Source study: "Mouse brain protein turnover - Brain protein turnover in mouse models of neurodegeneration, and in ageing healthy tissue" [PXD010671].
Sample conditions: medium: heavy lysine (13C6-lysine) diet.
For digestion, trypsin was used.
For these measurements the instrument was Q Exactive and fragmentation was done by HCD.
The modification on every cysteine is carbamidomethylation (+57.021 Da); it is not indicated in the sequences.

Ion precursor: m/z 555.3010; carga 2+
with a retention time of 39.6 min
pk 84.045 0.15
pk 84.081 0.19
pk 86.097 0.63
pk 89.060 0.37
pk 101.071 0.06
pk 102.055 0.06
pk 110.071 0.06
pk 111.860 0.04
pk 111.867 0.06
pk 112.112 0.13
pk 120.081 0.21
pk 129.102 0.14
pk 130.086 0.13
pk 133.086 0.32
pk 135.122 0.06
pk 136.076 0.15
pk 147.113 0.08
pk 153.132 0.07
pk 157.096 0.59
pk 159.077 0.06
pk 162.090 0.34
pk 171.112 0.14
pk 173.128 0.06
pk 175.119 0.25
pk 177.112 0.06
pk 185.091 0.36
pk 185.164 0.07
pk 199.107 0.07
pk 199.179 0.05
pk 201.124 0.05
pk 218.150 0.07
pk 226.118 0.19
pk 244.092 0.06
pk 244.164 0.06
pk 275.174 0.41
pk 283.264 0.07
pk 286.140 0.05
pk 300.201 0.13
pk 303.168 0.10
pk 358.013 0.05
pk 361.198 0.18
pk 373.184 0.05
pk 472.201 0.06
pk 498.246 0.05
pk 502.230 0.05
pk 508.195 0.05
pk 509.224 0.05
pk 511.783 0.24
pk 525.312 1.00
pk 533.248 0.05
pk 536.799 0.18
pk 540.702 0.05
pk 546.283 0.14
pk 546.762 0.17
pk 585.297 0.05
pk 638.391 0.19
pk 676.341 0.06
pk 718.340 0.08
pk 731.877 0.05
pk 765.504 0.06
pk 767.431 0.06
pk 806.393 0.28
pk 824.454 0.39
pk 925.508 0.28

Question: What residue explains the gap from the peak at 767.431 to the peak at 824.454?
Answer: The gap is 57.023, which matches glycine (G), residue mass 57.021.

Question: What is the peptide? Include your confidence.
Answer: SPTGEIPQFK(+6) [0.99]

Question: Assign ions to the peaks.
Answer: E-H2O immonium at 84.05, L/I immonium at 86.10, Q immonium at 101.07, E immonium at 102.06, F immonium at 120.08, y1-H2O at 135.12, y1 at 153.13, a2 at 157.10, TG internal at 159.08, PT-CO internal at 171.11, b2 at 185.09, PT internal at 199.11, PQ internal at 226.12, b3 at 286.14, y2 at 300.20, PQF internal at 373.18, b5 at 472.20, y9²⁺ at 511.78, y4 at 525.31, y5 at 638.39, y6 at 767.43, y7 at 824.45, y8 at 925.51

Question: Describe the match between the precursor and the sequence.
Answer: With a calculated m/z of 555.3003, the error comes to +1.3 ppm.

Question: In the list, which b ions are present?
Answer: b2, b3 and b5.

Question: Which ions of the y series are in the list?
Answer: y1, y2, y4, y5, y6, y7, y8 and y9.